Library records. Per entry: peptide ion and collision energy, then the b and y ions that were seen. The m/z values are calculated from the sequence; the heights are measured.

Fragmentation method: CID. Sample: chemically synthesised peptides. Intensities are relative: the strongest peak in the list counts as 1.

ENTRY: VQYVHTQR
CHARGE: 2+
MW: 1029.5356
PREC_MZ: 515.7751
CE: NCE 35
m=803.416 i=1.000 "y(6)+"
m=541.284 i=0.500 "y(4)+"
m=228.134 i=0.390 "b(2)+"
m=640.353 i=0.350 "y(5)+"
m=404.225 i=0.210 "y(3)+"
m=391.198 i=0.190 "b(3)+"
m=402.212 i=0.190 "y(6)++"
m=466.241 i=0.150 "y(7)++"
m=627.325 i=0.110 "b(5)+"
m=271.146 i=0.070 "y(4)++"
m=303.178 i=0.070 "y(2)+"
m=490.266 i=0.060 "b(4)+"
m=728.373 i=0.060 "b(6)+"
m=175.119 i=0.020 "y(1)+"
m=428.719 i=0.020 "b(7)++"
m=856.431 i=0.020 "b(7)+"

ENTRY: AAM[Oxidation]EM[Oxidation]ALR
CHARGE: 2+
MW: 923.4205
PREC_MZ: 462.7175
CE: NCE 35
m=391.680 i=1.000 "y(6)++"
m=635.318 i=0.300 "y(5)+"
m=427.199 i=0.200 "y(7)++"
m=750.316 i=0.180 "b(7)+"
m=359.240 i=0.160 "y(3)+"
m=782.354 i=0.150 "y(6)+"
m=175.119 i=0.120 "y(1)+"
m=288.203 i=0.100 "y(2)+"
m=506.276 i=0.100 "y(4)+"
m=637.232 i=0.070 "b(6)+"
m=566.195 i=0.060 "b(5)+"
m=290.117 i=0.050 "b(3)+"
m=419.159 i=0.050 "b(4)+"
m=143.081 i=0.020 "b(2)+"

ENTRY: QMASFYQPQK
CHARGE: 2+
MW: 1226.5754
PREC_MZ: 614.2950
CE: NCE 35
m=663.346 i=1.000 "y(5)+"
m=372.224 i=0.950 "y(3)+"
m=810.414 i=0.560 "y(6)+"
m=500.283 i=0.480 "y(4)+"
m=968.484 i=0.460 "y(8)+"
m=897.446 i=0.430 "y(7)+"
m=856.366 i=0.170 "b(7)+"
m=260.106 i=0.140 "b(2)+"
m=484.745 i=0.120 "y(8)++"
m=331.143 i=0.110 "b(3)+"
m=728.307 i=0.110 "b(6)+"
m=449.227 i=0.100 "y(7)++"
m=1081.477 i=0.070 "b(9)+"
m=565.244 i=0.060 "b(5)+"
m=550.266 i=0.050 "y(9)++"
m=418.175 i=0.040 "b(4)+"
m=1099.524 i=0.030 "y(9)+"
m=275.171 i=0.020 "y(2)+"
m=405.711 i=0.020 "y(6)++"
m=332.177 i=0.010 "y(5)++"

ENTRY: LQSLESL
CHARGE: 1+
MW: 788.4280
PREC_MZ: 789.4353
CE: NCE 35
m=658.341 i=1.000 "b(6)+"
m=571.309 i=0.270 "b(5)+"
m=548.293 i=0.150 "y(5)+"
m=442.266 i=0.080 "b(4)+"
m=676.351 i=0.070 "y(6)+"
m=329.182 i=0.060 "b(3)+"
m=242.150 i=0.040 "b(2)+"
m=348.177 i=0.020 "y(3)+"
m=461.261 i=0.010 "y(4)+"

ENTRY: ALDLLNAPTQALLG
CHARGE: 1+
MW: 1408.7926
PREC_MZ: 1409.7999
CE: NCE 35
m=1334.768 i=1.000 "b(13)+"
m=1221.684 i=0.540 "b(12)+"
m=1108.600 i=0.330 "b(11)+"
m=699.404 i=0.270 "y(7)+"
m=1037.563 i=0.130 "b(10)+"
m=770.441 i=0.090 "y(8)+"
m=711.404 i=0.050 "b(7)+"
m=884.484 i=0.040 "y(9)+"
m=1110.652 i=0.030 "y(11)+"
m=997.568 i=0.020 "y(10)+"
m=808.456 i=0.010 "b(8)+"
m=1225.679 i=0.010 "y(12)+"

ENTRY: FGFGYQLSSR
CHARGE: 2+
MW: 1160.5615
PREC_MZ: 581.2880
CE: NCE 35
m=810.410 i=1.000 "y(7)+"
m=479.243 i=0.920 "y(8)++"
m=590.326 i=0.620 "y(5)+"
m=572.250 i=0.610 "b(5)+"
m=462.267 i=0.500 "y(4)+"
m=349.183 i=0.490 "y(3)+"
m=753.389 i=0.450 "y(6)+"
m=957.479 i=0.210 "y(8)+"
m=813.393 i=0.180 "b(7)+"
m=262.151 i=0.170 "y(2)+"
m=1014.500 i=0.150 "y(9)+"
m=700.309 i=0.140 "b(6)+"
m=352.166 i=0.110 "b(3)+"
m=507.754 i=0.110 "y(9)++"
m=205.097 i=0.100 "b(2)+"
m=409.187 i=0.090 "b(4)+"
m=900.425 i=0.060 "b(8)+"
m=377.198 i=0.040 "y(6)++"
m=175.119 i=0.020 "y(1)+"
m=987.457 i=0.020 "b(9)+"

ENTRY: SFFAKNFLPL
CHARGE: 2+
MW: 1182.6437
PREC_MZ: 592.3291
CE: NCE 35
m=955.504 i=1.000 "b(8)+"
m=229.155 i=0.520 "y(2)+"
m=475.279 i=0.080 "y(8)++"
m=949.551 i=0.080 "y(8)+"
m=526.782 i=0.060 "b(9)++"
m=842.420 i=0.050 "b(7)+"
m=342.239 i=0.040 "y(3)+"
m=731.445 i=0.040 "y(6)+"
m=802.482 i=0.040 "y(7)+"
m=235.108 i=0.020 "b(2)+"
m=382.176 i=0.020 "b(3)+"
m=453.213 i=0.020 "b(4)+"
m=478.255 i=0.020 "b(8)++"
m=548.813 i=0.020 "y(9)++"

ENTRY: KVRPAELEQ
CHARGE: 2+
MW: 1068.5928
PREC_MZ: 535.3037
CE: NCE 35
m=923.531 i=1.000 "b(8)+"
m=462.269 i=0.760 "b(8)++"
m=384.272 i=0.450 "b(3)+"
m=518.246 i=0.440 "y(4)+"
m=794.488 i=0.440 "b(7)+"
m=681.404 i=0.410 "b(6)+"
m=686.336 i=0.400 "y(6)+"
m=842.437 i=0.160 "y(7)+"
m=941.505 i=0.150 "y(8)+"
m=389.203 i=0.140 "y(3)+"
m=397.748 i=0.110 "b(7)++"
m=471.256 i=0.100 "y(8)++"
m=241.166 i=0.090 "b(4)++"
m=552.362 i=0.090 "b(5)+"
m=276.119 i=0.060 "y(2)+"
m=276.684 i=0.020 "b(5)++"
m=421.722 i=0.010 "y(7)++"

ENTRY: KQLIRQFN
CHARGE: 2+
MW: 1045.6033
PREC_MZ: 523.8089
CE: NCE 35
m=918.516 i=1.000 "y(7)+"
m=790.457 i=0.890 "y(6)+"
m=457.782 i=0.390 "b(7)++"
m=677.373 i=0.330 "y(5)+"
m=564.289 i=0.240 "y(4)+"
m=483.329 i=0.100 "b(4)+"
m=370.245 i=0.080 "b(3)+"
m=459.761 i=0.080 "y(7)++"
m=639.430 i=0.080 "b(5)+"
m=257.161 i=0.060 "b(2)+"
m=384.248 i=0.060 "b(6)++"
m=767.489 i=0.060 "b(6)+"
m=914.557 i=0.060 "b(7)+"
m=280.129 i=0.050 "y(2)+"
m=242.168 i=0.030 "b(4)++"
m=408.188 i=0.030 "y(3)+"
m=395.732 i=0.020 "y(6)++"